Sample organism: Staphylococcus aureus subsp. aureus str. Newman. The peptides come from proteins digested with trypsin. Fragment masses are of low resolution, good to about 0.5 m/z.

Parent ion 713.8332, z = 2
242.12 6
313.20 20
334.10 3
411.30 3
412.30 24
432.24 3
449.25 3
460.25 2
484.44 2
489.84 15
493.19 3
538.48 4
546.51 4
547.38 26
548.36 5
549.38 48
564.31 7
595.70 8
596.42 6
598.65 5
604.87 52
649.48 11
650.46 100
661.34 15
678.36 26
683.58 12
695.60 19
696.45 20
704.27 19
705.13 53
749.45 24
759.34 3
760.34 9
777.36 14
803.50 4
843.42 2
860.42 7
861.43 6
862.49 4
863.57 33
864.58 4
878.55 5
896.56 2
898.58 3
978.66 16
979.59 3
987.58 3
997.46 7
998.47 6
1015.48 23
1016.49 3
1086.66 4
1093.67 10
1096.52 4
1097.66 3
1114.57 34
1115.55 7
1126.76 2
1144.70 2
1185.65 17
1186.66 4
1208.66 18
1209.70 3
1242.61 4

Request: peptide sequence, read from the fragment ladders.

The precursor appears at m/z 713.8332 with charge 2+; its neutral mass is 1425.652 Da.

y ions read from the C-terminal end; the starting point is water plus a proton (19.018):
y 242.12: +223.10 = an unresolved gap
y 313.20: +71.08 = A
y 412.30: +99.10 = V
y 549.38: +137.08 = H
y 650.46: +101.08 = T
y 749.45: +98.99 = V
y 863.57: +114.12 = N
y 978.66: +115.09 = D
y 1093.67: +115.01 = D
y 1208.66: +114.99 = D
The last y ion falls 218.00 short of MH+, which corresponds to possibly A + F, or A + M(+15.99), or M + S (order not shown)

b series (read from the N-terminus; start 1.007, a proton):
b 334.10: +333.09 = possibly F + W, or M(+15.99) + W (order not shown)
b 449.25: +115.15 = D
b 564.31: +115.06 = D
b 678.36: +114.05 = N
b 777.36: +99.00 = V
b 878.55: +101.19 = T
b 1015.48: +136.93 = H
b 1114.57: +99.09 = V
b 1185.65: +71.08 = A
b 1242.61: +56.96 = G
Last b -> MH+ - H2O (whole peptide): 166.04 = an unresolved gap

From these steps alone: [218.00 Da]DDDNVTHVAG[166.04 Da].

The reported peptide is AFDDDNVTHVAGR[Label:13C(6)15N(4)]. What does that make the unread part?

218.00 = AF (calculated 218.106)
166.04 = R[Label:13C(6)15N(4)] (calculated 166.109)
Total: 1425.651 Da calculated, 1425.652 Da from the precursor.

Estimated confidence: secure
Explained peaks:
y2+ 242.12
y3+ 313.20
b3+ 334.10
y4+ 412.30
b4+ 449.25
y9++ 489.84
y10++ 547.38
y5+ 549.38
b5+ 564.31
y11++ 604.87
y6+ 650.46
b6-NH3+ 661.34
b6+ 678.36
precursor-H2O++ 705.13
y7+ 749.45
b7-H2O+ 759.34
b7-NH3+ 760.34
b7+ 777.36
b8-H2O+ 860.42
y8+ 863.57
y8+ M+1 864.58
b8+ 878.55
y9+ 978.66
y9+ M+1 979.59
a9+ 987.58
b9-H2O+ 997.46
b9+ 1015.48
b9+ M+1 1016.49
a10+ 1086.66
y10+ 1093.67
b10-H2O+ 1096.52
b10+ 1114.57
b10+ M+1 1115.55
b11+ 1185.65
b11+ M+1 1186.66
y11+ 1208.66
y11+ M+1 1209.70
b12+ 1242.61